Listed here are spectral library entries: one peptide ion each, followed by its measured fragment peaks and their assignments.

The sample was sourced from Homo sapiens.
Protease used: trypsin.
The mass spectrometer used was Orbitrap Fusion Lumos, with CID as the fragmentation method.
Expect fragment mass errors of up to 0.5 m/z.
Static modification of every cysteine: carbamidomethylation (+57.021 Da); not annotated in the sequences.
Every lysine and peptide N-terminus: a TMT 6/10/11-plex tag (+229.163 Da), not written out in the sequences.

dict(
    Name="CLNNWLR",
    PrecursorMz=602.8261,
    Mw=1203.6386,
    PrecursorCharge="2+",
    peaks=[
    (175.10, 69, "y(1)"),
    (230.14, 81),
    (271.12, 55),
    (288.11, 33),
    (357.55, 53),
    (362.05, 107),
    (366.23, 54),
    (376.26, 109),
    (390.22, 171, "b(1)"),
    (427.85, 62),
    (436.41, 75),
    (442.09, 43),
    (445.29, 67),
    (450.46, 65),
    (457.22, 58),
    (459.12, 73),
    (474.32, 90, "y(3)"),
    (475.41, 63),
    (484.43, 41),
    (493.23, 33),
    (501.47, 32),
    (503.31, 128, "b(2)"),
    (507.46, 40),
    (520.34, 62),
    (521.18, 34),
    (536.24, 34),
    (537.65, 43),
    (557.29, 151),
    (558.11, 32),
    (559.19, 54),
    (560.20, 35),
    (564.41, 86),
    (566.61, 68),
    (568.68, 34),
    (570.96, 226),
    (572.29, 52),
    (576.23, 37),
    (577.40, 58),
    (578.08, 51),
    (581.74, 237),
    (583.81, 32),
    (584.89, 118),
    (586.12, 59),
    (588.34, 91, "y(4)"),
    (589.41, 61),
    (591.25, 46),
    (592.36, 33),
    (594.17, 999, "parent-H2O^2"),
    (595.20, 34),
    (597.03, 48),
    (617.38, 197, "b(3)"),
    (624.90, 115),
    (633.95, 37),
    (635.03, 36),
    (647.96, 154),
    (672.37, 42),
    (674.38, 32),
    (676.57, 53),
    (680.79, 71),
    (685.39, 50, "y(5)-NH3"),
    (687.07, 42),
    (690.39, 36),
    (691.89, 43),
    (702.40, 146, "y(5)"),
    (707.92, 47),
    (715.45, 53),
    (719.47, 53),
    (720.10, 37),
    (731.39, 568, "b(4)"),
    (732.16, 45),
    (732.91, 53),
    (756.62, 34),
    (773.36, 34),
    (776.20, 36),
    (784.85, 67),
    (788.60, 33),
    (789.47, 48),
    (808.80, 33),
    (815.49, 335, "y(6)"),
    (817.22, 37),
    (825.22, 86),
    (825.85, 54),
    (826.96, 46),
    (889.50, 134, "a(5)"),
    (900.48, 57, "b(5)-NH3"),
    (901.44, 111),
    (917.49, 650, "b(5)"),
    (918.49, 41, "b(5) M+1"),
    (975.53, 198),
    (1002.52, 68),
    (1013.43, 38),
    (1029.49, 65),
    (1030.55, 552, "b(6)"),
    (1031.62, 45, "b(6) M+1"),
    (1033.42, 38),
    (1046.49, 291),
    (1047.52, 494),
    (1048.48, 369),
    (1049.52, 42),
    (1050.55, 400)
]
)
Estimated probability: 99%

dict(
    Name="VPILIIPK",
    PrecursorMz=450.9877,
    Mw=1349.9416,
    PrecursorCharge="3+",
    peaks=[
    (230.11, 12),
    (237.29, 366, "y(2)^2"),
    (238.57, 14),
    (246.10, 52),
    (249.03, 22),
    (257.36, 17),
    (279.10, 11),
    (293.81, 82, "y(3)^2"),
    (300.13, 13),
    (304.14, 12),
    (313.10, 10),
    (321.16, 10),
    (322.16, 19),
    (323.16, 19),
    (327.01, 17),
    (332.23, 18),
    (336.22, 11),
    (337.07, 15),
    (338.13, 30),
    (340.14, 17),
    (347.08, 14),
    (349.27, 10),
    (350.16, 45),
    (351.32, 15),
    (363.09, 19),
    (365.17, 32),
    (366.13, 17),
    (376.30, 41, "y(1)"),
    (377.52, 52),
    (379.19, 10),
    (380.24, 36),
    (383.47, 268, "b(5)^2"),
    (384.45, 28),
    (387.34, 14),
    (388.94, 20),
    (391.22, 18),
    (393.34, 13),
    (394.69, 37),
    (397.05, 10),
    (405.14, 17),
    (406.65, 15),
    (407.46, 19),
    (414.07, 14),
    (415.36, 35),
    (416.27, 28),
    (419.74, 26),
    (422.18, 12),
    (423.26, 74),
    (429.77, 26),
    (433.19, 246),
    (434.18, 114),
    (436.59, 19),
    (437.30, 49),
    (439.17, 16),
    (439.79, 999, "b(6)^2"),
    (440.42, 887),
    (442.66, 150),
    (445.24, 21),
    (469.10, 21),
    (472.48, 30),
    (473.35, 937, "y(2)"),
    (474.32, 271, "y(2) M+1"),
    (488.90, 14),
    (489.95, 14),
    (539.57, 13),
    (561.48, 15),
    (563.40, 11),
    (585.17, 15),
    (586.40, 32, "y(3)"),
    (598.59, 10),
    (652.42, 32, "b(4)"),
    (653.44, 17, "b(4) M+1"),
    (656.17, 56),
    (765.58, 130, "b(5)"),
    (766.52, 98),
    (767.59, 20),
    (788.41, 16),
    (878.68, 120, "b(6)"),
    (879.68, 60, "b(6) M+1")
]
)
Estimated probability: 98%

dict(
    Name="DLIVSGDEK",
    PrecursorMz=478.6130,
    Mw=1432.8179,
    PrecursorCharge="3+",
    peaks=[
    (173.12, 13),
    (230.14, 84),
    (244.15, 19),
    (245.12, 21),
    (253.17, 16),
    (260.08, 51),
    (301.71, 35),
    (310.75, 42, "y(3)^2"),
    (321.14, 12),
    (330.20, 30, "y(4)-H2O^2"),
    (335.70, 58, "b(4)^2"),
    (339.23, 95, "y(4)^2"),
    (343.29, 11),
    (359.21, 29),
    (362.97, 10),
    (365.27, 89),
    (370.34, 16),
    (373.71, 89, "y(5)-H2O^2"),
    (375.33, 12),
    (376.29, 291, "y(1)"),
    (377.15, 21, "y(1) M+1"),
    (379.27, 148, "b(5)^2"),
    (382.71, 290, "y(5)^2"),
    (383.31, 32),
    (389.11, 55),
    (393.25, 999),
    (398.77, 170, "b(6)-H2O^2"),
    (399.54, 20),
    (407.72, 32, "b(6)^2"),
    (414.43, 19),
    (423.28, 20),
    (432.26, 64, "y(6)^2"),
    (456.18, 11),
    (458.25, 16),
    (460.57, 24),
    (462.83, 11),
    (465.23, 72, "b(7)^2"),
    (466.59, 80),
    (469.69, 48),
    (471.70, 11),
    (472.63, 113, "parent-H2O^3"),
    (488.28, 21, "y(2)-NH3"),
    (505.31, 126, "y(2)"),
    (506.37, 18, "y(2) M+1"),
    (521.02, 12),
    (529.84, 156, "b(8)^2"),
    (558.79, 13),
    (571.42, 138, "b(3)"),
    (572.33, 19, "b(3) M+1"),
    (584.92, 20),
    (602.46, 24, "y(3)-H2O"),
    (620.37, 82, "y(3)"),
    (621.27, 11, "y(3) M+1"),
    (638.89, 44),
    (659.37, 33, "y(4)-H2O"),
    (669.53, 14),
    (670.47, 348, "b(4)"),
    (671.41, 59, "b(4) M+1"),
    (677.40, 42, "y(4)"),
    (746.37, 27, "y(5)-H2O"),
    (757.48, 82, "b(5)"),
    (758.48, 18, "b(5) M+1"),
    (764.41, 37, "y(5)"),
    (814.54, 63, "b(6)"),
    (815.46, 13, "b(6) M+1"),
    (929.51, 18, "b(7)")
]
)
Estimated probability: 99%

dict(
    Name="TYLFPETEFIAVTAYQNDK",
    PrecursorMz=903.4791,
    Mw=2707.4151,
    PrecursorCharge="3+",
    peaks=[
    (376.25, 103, "y(1)"),
    (491.27, 68, "y(2)"),
    (534.81, 20, "y(7)^2"),
    (587.33, 20, "y(3)-H2O"),
    (588.39, 18),
    (597.02, 90),
    (604.34, 29),
    (605.43, 266, "y(3)"),
    (606.47, 98, "y(3) M+1"),
    (607.40, 23),
    (659.42, 27),
    (679.53, 240, "b(9)^2"),
    (680.43, 48),
    (710.14, 23),
    (715.38, 40, "y(4)-H2O"),
    (716.43, 33),
    (717.39, 28),
    (722.20, 19),
    (726.88, 30, "b(10)-H2O^2"),
    (733.43, 196, "y(4)"),
    (734.32, 65, "y(4) M+1"),
    (736.09, 606, "b(10)^2"),
    (736.96, 97),
    (754.47, 138, "b(4)"),
    (755.43, 74, "b(4) M+1"),
    (762.64, 25),
    (770.77, 21),
    (771.65, 999, "b(11)^2"),
    (772.53, 153),
    (788.29, 49),
    (820.19, 24),
    (820.93, 345, "b(12)^2"),
    (821.55, 417),
    (822.61, 22),
    (831.88, 25),
    (853.72, 17),
    (855.97, 18),
    (861.07, 17),
    (862.67, 619, "b(13)-H2O^2"),
    (863.53, 101),
    (864.49, 18),
    (871.70, 292, "b(13)^2"),
    (872.53, 43),
    (873.32, 24),
    (875.32, 21),
    (878.51, 35, "y(5)-H2O"),
    (879.50, 77, "y(5)-NH3"),
    (880.58, 30, "y(5)-NH3 M+1"),
    (883.09, 18),
    (885.83, 29),
    (887.53, 26),
    (888.42, 33),
    (892.05, 78),
    (894.55, 19),
    (896.46, 329, "y(5)"),
    (897.46, 115, "y(5) M+1"),
    (950.48, 19),
    (951.55, 25),
    (967.54, 209, "y(6)"),
    (968.52, 105, "y(6) M+1"),
    (970.63, 23),
    (980.47, 24, "b(6)"),
    (987.10, 20),
    (988.38, 67),
    (989.12, 136),
    (990.85, 17),
    (996.43, 17),
    (1003.39, 19),
    (1042.80, 22),
    (1044.63, 23),
    (1048.40, 22),
    (1050.57, 23, "y(7)-H2O"),
    (1051.54, 46),
    (1052.69, 38),
    (1061.10, 20),
    (1068.55, 211, "y(7)"),
    (1069.62, 136, "y(7) M+1"),
    (1072.78, 18),
    (1081.54, 17),
    (1091.03, 22),
    (1096.62, 17),
    (1101.35, 32),
    (1109.72, 102, "b(17)^2"),
    (1110.56, 22),
    (1149.65, 36, "y(8)-H2O"),
    (1150.63, 17, "y(8)-H2O M+1"),
    (1167.67, 81, "y(8)"),
    (1168.62, 31, "y(8) M+1"),
    (1210.59, 55, "b(8)"),
    (1211.68, 24, "b(8) M+1"),
    (1230.55, 18),
    (1238.62, 27, "y(9)"),
    (1239.65, 17, "y(9) M+1"),
    (1357.63, 49, "b(9)"),
    (1358.62, 28, "b(9) M+1"),
    (1470.77, 38, "b(10)"),
    (1471.83, 46),
    (1542.79, 23),
    (1640.77, 16),
    (1641.82, 37)
]
)
Estimated probability: 99%

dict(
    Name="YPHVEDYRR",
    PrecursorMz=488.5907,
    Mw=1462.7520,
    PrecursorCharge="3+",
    peaks=[
    (175.13, 53, "y(1)"),
    (230.23, 54),
    (237.24, 36),
    (242.16, 13),
    (247.69, 196, "y(3)^2"),
    (277.20, 20),
    (292.57, 38),
    (298.34, 13),
    (299.47, 13),
    (300.19, 84),
    (300.88, 17),
    (303.15, 19),
    (305.28, 35),
    (306.74, 66),
    (314.19, 145, "b(3)^2 or y(2)-NH3"),
    (314.94, 21),
    (316.19, 17),
    (319.18, 19),
    (320.23, 18),
    (338.20, 26),
    (344.25, 19),
    (363.72, 35, "b(4)^2"),
    (365.34, 17),
    (369.40, 23),
    (374.34, 18),
    (376.30, 45),
    (386.34, 27),
    (388.35, 34),
    (393.22, 64, "b(1)"),
    (396.89, 16),
    (407.53, 13),
    (416.50, 53),
    (419.34, 56),
    (421.39, 21),
    (424.70, 37),
    (428.35, 29, "b(5)^2"),
    (429.71, 32),
    (430.39, 26),
    (436.47, 28),
    (438.80, 50),
    (443.19, 24),
    (444.37, 18),
    (447.46, 73),
    (455.24, 20),
    (456.31, 22),
    (457.60, 16),
    (460.36, 110),
    (462.65, 25),
    (466.25, 19),
    (467.18, 32),
    (467.99, 25),
    (468.63, 76),
    (470.64, 25),
    (471.47, 21),
    (472.39, 132, "b(2)-H2O"),
    (473.39, 999),
    (474.34, 205),
    (477.05, 65),
    (478.47, 21),
    (479.59, 63),
    (482.75, 235, "parent-H2O^3"),
    (494.27, 15),
    (495.70, 22),
    (496.31, 939),
    (497.04, 95),
    (536.39, 47, "y(8)^2"),
    (553.73, 19),
    (588.40, 31),
    (595.38, 87),
    (599.68, 19),
    (600.52, 23),
    (606.27, 22),
    (607.39, 19),
    (609.34, 17),
    (617.93, 27),
    (624.30, 18),
    (627.37, 86, "b(3)"),
    (628.27, 15, "b(3) M+1"),
    (631.35, 16),
    (644.63, 16),
    (645.41, 166, "b(8)^2"),
    (646.59, 17),
    (653.63, 149),
    (654.45, 144),
    (655.44, 96),
    (666.00, 26),
    (720.34, 27),
    (721.29, 33),
    (738.39, 28, "y(5)"),
    (758.42, 44),
    (778.41, 18),
    (818.43, 16),
    (819.44, 19),
    (820.42, 18),
    (837.48, 28),
    (855.50, 27, "b(5)"),
    (894.52, 17),
    (970.47, 121, "b(6)"),
    (971.49, 23, "b(6) M+1"),
    (991.55, 64)
]
)
Estimated probability: 98%